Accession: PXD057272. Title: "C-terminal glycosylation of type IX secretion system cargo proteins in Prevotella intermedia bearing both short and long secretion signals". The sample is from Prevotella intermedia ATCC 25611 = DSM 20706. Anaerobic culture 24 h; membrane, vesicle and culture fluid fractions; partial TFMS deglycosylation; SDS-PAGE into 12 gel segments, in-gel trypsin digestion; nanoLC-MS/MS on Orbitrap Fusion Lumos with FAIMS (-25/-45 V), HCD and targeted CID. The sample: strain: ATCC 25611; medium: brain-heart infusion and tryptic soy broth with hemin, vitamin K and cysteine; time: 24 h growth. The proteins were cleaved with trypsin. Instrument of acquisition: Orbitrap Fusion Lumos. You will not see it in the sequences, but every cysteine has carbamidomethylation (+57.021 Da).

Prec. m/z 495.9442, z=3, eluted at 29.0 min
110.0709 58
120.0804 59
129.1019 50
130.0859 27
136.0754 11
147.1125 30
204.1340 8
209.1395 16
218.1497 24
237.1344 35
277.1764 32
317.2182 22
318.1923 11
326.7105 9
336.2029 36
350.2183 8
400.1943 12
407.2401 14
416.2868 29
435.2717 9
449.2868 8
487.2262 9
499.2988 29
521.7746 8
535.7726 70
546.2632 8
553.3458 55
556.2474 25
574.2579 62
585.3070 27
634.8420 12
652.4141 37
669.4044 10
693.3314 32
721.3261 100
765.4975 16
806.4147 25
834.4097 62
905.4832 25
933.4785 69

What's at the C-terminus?
That is lysine (K).

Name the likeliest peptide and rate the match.
* RNESSFLVHVVAK 0.99

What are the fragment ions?
721.3261 is b6, 535.7726 is b9^2+, 933.4785 is b8, 834.4097 is b7, 574.2579 is b5, 120.0804 is imm F, 110.0709 is imm H, 553.3458 is y5, 129.1019 is y1-18, 652.4141 is y6, 336.2029 is internal VHV, 237.1344 is internal VH, 277.1764 is y5^2+, 693.3314 is a6, 147.1125 is y1, 416.2868 is y4, 130.0859 is y1-17, 585.3070 is b10^2+, 556.2474 is b5-18, 905.4832 is a8, 806.4147 is a7, 218.1497 is y2, 317.2182 is y3, 765.4975 is y7, 209.1395 is internal VH-28, 407.2401 is internal HVVA, 634.8420 is b11^2+, 400.1943 is b3, 326.7105 is y6^2+, 435.2717 is internal VHVV, 487.2262 is b4, 546.2632 is a5, 350.2183 is internal LVH, 449.2868 is internal LVHV

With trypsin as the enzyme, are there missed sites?
Total missed: 1 (after R1).

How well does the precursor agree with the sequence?
With a calculated m/z of 495.9439, the error comes to +0.5 ppm.